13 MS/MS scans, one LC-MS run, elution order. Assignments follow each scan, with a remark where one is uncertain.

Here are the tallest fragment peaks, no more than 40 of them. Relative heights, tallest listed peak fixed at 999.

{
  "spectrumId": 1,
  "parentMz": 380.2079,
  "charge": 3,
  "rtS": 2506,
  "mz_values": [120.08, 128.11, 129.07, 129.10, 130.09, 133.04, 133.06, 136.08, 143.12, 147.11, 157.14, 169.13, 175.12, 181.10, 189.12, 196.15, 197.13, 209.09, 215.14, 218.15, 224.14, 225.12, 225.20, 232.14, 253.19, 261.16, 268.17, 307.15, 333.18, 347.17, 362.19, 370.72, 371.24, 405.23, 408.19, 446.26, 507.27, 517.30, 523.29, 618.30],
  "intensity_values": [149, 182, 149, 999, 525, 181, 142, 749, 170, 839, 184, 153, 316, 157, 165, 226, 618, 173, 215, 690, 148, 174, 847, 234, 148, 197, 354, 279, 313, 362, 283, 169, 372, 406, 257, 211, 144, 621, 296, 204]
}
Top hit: [+26.0157]-IQHVQVTC[+57.0215]K (probable)
PTMs: an acetaldehyde adduct on the N-terminus and carbamidomethylation on C8
Calculated monoisotopic mass: 1137.5965 Da
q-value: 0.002
Residues the ladder does not order: I1-Q2, V4-Q5
Assignments:
y1	147.11
y2	307.15
y3	408.19
y4	507.27
b2	268.17
b3	405.23
y1-H2O	129.10
y1-NH3	130.09
y5-NH3	618.30
Imm-C(cam)	133.04

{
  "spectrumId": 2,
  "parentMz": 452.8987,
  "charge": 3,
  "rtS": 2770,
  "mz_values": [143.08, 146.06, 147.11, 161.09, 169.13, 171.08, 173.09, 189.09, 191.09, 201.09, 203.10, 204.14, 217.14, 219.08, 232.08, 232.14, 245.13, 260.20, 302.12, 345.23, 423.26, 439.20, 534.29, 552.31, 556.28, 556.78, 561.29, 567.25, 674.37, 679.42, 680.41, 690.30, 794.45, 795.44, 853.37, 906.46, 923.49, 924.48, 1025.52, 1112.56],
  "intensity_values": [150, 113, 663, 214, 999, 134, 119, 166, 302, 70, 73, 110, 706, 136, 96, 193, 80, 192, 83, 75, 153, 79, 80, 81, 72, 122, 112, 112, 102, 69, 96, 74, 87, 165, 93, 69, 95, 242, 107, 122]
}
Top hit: IMSTEDKQ[+0.9840]YLK (confident)
PTMs: deamidation on Q8
Formula: C59H97N13O21S
Calculated monoisotopic mass: 1355.6643 Da
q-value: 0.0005
Residues the ladder does not order: I1-M2
Assignments:
y1	147.11
y2	260.20
y3	423.26
y4	552.31
y5	680.41
y6	795.44
y7	924.48
y8	1025.52
y9	1112.56
y9++	556.78
b2	245.13
y4-H2O	534.29
y7-H2O	906.46
a2	217.14
int(ST-CO)	161.09
int(ST-H2O)	171.08
int(ST)	189.09
int(MS-CO)	191.09
int(MS)	219.08

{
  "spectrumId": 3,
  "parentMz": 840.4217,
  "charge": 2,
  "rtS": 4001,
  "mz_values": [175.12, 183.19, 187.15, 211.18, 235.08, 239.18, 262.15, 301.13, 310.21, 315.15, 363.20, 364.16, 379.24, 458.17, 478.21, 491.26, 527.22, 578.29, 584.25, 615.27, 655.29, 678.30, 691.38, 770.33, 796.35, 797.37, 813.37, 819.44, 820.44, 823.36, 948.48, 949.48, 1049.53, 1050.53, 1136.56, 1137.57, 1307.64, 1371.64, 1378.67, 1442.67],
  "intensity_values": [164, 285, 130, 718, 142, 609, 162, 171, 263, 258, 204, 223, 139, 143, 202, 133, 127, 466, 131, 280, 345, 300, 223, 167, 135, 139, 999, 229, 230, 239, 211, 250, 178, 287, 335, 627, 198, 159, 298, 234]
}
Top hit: [+27.9949]-LIASMSTEQLSQTSR (likely) / LIAS[+27.9949]MSTEQLSQTSR (unlikely)
Positional isomers that this scan does not fully resolve.
Assignments (top candidate):
y1	175.12
y2	262.15
y3	363.20
y4	491.26
y5	578.29
y6	691.38
y7	819.44
y8	948.48
y9	1049.53
y10	1136.56
y7 isotope	820.44
y8 isotope	949.48

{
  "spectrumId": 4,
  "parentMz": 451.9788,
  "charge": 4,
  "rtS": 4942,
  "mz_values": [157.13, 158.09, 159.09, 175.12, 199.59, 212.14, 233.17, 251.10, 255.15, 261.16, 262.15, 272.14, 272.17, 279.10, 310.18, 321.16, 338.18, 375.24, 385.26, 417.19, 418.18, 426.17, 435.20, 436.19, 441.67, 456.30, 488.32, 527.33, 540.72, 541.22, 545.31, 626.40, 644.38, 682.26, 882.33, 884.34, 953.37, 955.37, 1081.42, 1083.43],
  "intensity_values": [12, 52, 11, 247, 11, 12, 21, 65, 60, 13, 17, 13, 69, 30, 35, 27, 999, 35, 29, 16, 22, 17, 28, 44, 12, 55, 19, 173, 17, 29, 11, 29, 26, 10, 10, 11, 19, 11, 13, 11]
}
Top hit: KIQEEEAAQVVAALPR and an iron(III) ion in place of three protons (+52.911 Da), position not fixed by the fragments (possible)
Assignments:
y1	175.12
y2	272.17
y3	385.26
y4	456.30
y5	527.33
y6	626.40
b9++	540.72
y1-NH3	158.09
y2-NH3	255.15

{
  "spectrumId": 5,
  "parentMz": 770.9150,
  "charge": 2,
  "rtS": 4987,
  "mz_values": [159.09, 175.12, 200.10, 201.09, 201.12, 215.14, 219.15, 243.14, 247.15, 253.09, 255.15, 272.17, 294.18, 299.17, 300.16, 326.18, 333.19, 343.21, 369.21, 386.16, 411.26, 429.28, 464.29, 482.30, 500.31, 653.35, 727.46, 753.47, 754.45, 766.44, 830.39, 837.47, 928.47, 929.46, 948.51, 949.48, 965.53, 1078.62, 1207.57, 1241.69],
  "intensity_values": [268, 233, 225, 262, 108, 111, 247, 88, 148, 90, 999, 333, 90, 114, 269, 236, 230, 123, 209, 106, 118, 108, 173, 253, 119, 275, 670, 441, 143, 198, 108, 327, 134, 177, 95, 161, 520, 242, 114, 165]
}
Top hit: AQ[+0.9840]VYIQAIGNLGHR (likely) / AQVYIQAIGNLGHR via the M+1 peak (unlikely)
The 1 Da shift has two readings: isotope or deamidation.
Assignments (top candidate):
y1	175.12
y6	653.35
y7	766.44
y8	837.47
y9	965.53
y10	1078.62
y11	1241.69
b2	201.09
b3	300.16
y9-NH3	948.51

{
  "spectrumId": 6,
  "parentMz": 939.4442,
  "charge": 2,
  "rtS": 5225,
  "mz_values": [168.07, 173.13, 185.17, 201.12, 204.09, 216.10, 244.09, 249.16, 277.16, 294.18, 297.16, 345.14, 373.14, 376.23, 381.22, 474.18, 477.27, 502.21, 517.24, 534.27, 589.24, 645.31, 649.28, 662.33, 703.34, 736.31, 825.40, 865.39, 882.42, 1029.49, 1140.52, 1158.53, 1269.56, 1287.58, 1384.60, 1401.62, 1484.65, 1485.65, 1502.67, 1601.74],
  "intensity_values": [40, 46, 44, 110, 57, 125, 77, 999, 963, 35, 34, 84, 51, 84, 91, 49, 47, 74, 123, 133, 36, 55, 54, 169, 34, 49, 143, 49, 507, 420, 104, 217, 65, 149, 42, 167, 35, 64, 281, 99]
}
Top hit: YLVTNEEFGYQH[+15.9949]SFK (probable)
PTMs: oxidation on H12
Formula: C87H120N20O27
Calculated monoisotopic mass: 1876.8632 Da
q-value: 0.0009
Residues the ladder does not order: Y1-L2, F14-K15
Assignments:
y2	294.18
y3	381.22
y4	534.27
y5	662.33
y6	825.40
y7	882.42
y8	1029.49
y9	1158.53
y10	1287.58
y11	1401.62
y12	1502.67
y13	1601.74
b2	277.16
b3	376.23
b4	477.27
y4-NH3	517.24
y5-NH3	645.31
y7-NH3	865.39
y9-H2O	1140.52
y10-H2O	1269.56
y11-NH3	1384.60
y12-H2O	1484.65
y12-NH3	1485.65
b6-NH3	703.34
a2	249.16
int(VT-CO)	173.13
int(VT)	201.12
int(TN)	216.10
int(NE)	244.09
int(TNE)	345.14
int(NEE)	373.14
int(GYQH[+15.9949])	502.21

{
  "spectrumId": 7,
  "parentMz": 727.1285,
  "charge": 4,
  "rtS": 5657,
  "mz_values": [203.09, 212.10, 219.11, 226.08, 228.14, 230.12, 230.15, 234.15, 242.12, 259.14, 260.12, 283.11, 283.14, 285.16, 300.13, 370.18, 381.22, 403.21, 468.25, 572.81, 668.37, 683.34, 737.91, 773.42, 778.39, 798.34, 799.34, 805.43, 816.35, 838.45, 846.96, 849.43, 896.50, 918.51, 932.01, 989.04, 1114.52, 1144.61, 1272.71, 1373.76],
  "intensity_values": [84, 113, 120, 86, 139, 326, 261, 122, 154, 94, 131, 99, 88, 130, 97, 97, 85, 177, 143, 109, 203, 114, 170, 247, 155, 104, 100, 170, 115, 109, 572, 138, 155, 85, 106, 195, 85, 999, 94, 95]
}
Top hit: SATQGN[+0.9840]QQINAVFATTKPEIHSLSFSK (likely) / SATQGNQQ[+0.9840]INAVFATTKPEIHSLSFSK (unlikely) / SATQGNQ[+0.9840]QINAVFATTKPEIHSLSFSK (unlikely)
Positional isomers that this scan does not fully resolve.
Assignments (top candidate):
y2	234.15
y3	381.22
y4	468.25
y6	668.37
y7	805.43
y8	918.51
y10	1144.61
y10++	572.81
y11	1272.71
y12	1373.76
y13++	737.91
y14++	773.42
y15++	846.96
y16++	896.50
y17++	932.01
y18++	989.04
b3	260.12
b8	816.35
b11	1114.52
y15-NH3++	838.45
b3-H2O	242.12
b4-H2O	370.18
b8-H2O	798.34
b8-NH3	799.34
int(TQ-H2O)	212.10
int(FA)	219.11
int(IN)	228.14
int(TQ)	230.12
int(TK)	230.15
int(NAV)	285.16

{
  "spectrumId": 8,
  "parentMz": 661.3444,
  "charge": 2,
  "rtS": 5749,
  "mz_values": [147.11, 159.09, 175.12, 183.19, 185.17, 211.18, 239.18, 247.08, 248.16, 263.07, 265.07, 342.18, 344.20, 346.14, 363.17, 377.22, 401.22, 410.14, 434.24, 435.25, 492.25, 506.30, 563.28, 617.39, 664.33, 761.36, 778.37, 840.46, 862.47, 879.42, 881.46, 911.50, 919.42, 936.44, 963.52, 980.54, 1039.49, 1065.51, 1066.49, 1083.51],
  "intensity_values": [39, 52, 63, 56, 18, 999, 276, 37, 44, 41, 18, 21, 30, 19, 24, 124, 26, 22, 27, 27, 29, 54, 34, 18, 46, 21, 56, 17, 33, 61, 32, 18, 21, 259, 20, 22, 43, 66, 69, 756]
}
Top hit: [+26.0157]-VIFGTNTADTTR (likely)
Assignments:
y1	175.12
y3	377.22
y4	492.25
y5	563.28
y6	664.33
y7	778.37
y8	879.42
y9	936.44
y10	1083.51
b2	239.18
y9-NH3	919.42
y10-H2O	1065.51
y10-NH3	1066.49
a2	211.18

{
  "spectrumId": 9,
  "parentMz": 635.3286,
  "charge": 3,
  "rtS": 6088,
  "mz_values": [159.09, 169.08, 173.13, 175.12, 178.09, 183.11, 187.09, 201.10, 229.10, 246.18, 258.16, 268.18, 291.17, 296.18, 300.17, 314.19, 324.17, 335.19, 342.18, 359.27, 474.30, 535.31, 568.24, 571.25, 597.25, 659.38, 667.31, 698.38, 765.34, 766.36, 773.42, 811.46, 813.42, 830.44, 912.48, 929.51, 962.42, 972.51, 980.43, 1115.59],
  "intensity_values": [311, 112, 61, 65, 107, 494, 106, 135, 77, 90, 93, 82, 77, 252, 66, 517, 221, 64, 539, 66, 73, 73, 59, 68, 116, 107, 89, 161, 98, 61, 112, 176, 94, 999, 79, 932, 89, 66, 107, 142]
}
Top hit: AEAM[+15.9949]RPAQSILYSLSTK plus a sodium ion in place of a proton (+21.982 Da), site not determined (possible)
Assignments:
y3	335.19
y5	535.31
y6	698.38
y7	811.46
b5	597.25
b7	765.34
b9	980.43
b9-H2O	962.42

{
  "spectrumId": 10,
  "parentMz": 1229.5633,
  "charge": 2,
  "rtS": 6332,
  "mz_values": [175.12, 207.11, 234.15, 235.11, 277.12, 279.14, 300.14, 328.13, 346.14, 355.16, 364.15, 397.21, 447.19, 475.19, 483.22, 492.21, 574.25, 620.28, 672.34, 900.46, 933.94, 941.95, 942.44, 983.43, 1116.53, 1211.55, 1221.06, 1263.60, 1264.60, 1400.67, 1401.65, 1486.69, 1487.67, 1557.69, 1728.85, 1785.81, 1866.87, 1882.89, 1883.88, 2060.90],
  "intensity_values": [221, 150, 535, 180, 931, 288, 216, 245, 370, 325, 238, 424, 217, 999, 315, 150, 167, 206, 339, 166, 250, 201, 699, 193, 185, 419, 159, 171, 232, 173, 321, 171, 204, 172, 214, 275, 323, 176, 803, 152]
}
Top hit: Q[+0.9840]SFEVPEQQHFTDLDFQFSK (possible)
Assignments:
y2	234.15
y15	1866.87
y15++	933.94
b3	364.15
b10	1211.55
b3-H2O	346.14
b4-H2O	475.19
b5-H2O	574.25
b17-NH3	2060.90
parent-NH3++	1221.06
int(PEQ)	355.16
int(PEQQ)	483.22
int(PEQQH)	620.28

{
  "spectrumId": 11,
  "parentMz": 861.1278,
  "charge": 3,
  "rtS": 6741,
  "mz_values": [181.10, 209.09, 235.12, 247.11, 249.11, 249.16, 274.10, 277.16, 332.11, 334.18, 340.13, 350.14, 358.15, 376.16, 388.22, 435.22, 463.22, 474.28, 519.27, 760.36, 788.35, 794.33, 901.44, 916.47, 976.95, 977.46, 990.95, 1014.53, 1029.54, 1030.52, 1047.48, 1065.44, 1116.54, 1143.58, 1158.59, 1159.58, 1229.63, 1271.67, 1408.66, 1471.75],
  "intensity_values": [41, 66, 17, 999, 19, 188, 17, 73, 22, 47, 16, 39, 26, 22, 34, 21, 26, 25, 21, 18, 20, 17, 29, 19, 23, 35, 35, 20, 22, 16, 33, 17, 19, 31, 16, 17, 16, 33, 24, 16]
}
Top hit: KPVALLMHGLLGSADDW[+31.9898]LLMGPSK (unlikely) / KPVALLMHGLLGSADDWLLM[+31.9898]GPSK (unlikely)
Positional isomers that this scan does not fully resolve.
Assignments (top candidate):
y4	388.22
y5	519.27
y13	1408.66
b9++	474.28

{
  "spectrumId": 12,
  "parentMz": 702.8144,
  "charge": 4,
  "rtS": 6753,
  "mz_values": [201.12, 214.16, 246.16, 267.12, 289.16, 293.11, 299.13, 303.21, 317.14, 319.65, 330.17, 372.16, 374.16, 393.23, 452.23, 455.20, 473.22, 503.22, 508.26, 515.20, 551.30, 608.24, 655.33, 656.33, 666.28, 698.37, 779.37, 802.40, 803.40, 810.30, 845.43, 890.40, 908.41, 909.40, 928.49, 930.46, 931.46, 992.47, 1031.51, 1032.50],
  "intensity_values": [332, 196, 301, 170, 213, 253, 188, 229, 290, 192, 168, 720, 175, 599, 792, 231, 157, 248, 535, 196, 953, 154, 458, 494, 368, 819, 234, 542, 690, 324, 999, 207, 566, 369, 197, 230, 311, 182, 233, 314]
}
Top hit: [+42.0106]-HHWYLEPSMYESDVM[+15.9949]FFVYNR (probable) / [+42.0106]-HHWYLEPSM[+15.9949]YESDVMFFVYNR (unlikely)
Positional isomers that this scan does not fully resolve.
PTMs: acetylation on the N-terminus and oxidation on M15
Formula: C131H174N30O36S2
Calculated monoisotopic mass: 2807.2148 Da
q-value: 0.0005
Residues the ladder does not order: H1-H2, P7-V14, N20-R21
Assignments (top candidate):
y2	289.16
y3	452.23
y4	551.30
y5	698.37
y6	845.43
y7	992.47
b2	317.14
b3	503.22
b4	666.28
b5	779.37
b6	908.41
b2-H2O	299.13
b6-H2O	890.40
int(YE)	293.11

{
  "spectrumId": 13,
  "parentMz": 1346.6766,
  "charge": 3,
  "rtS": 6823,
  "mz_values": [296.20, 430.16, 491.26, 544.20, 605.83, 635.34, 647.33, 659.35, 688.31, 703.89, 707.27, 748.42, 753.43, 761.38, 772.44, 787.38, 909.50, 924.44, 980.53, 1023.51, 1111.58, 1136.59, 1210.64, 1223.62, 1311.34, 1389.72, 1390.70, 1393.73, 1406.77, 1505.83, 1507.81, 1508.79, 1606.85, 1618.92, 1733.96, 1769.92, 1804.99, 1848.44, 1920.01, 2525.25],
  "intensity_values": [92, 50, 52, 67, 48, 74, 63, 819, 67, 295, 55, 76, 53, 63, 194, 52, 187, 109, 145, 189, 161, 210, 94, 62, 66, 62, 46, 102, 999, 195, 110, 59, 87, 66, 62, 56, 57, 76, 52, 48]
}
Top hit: H[+15.9949]VC[+57.0215]NNLNYVISGINVYNQDADIVPVVMAHLPAGTSAR (unlikely)
Assignments:
y5	491.26
y7	659.35
y8	772.44
y9	909.50
y10	980.53
y11	1111.58
y12	1210.64
y12++	605.83
y14	1406.77
y14++	703.89
y15	1505.83
y15++	753.43
y16	1618.92
y17	1733.96
y18	1804.99
y19	1920.01
int(VPV)	296.20
int(QDAD)	430.16
int(PVVMAH)	635.34

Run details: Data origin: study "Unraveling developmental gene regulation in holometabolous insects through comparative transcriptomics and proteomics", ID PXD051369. Sampled organism(s): Bombyx mori. The sample: material: whole animal; time: egg, freshly laid (white); stage: egg. Digestion: trypsin. Precursors were fragmented using HCD; instrument: Orbitrap Exploris 480.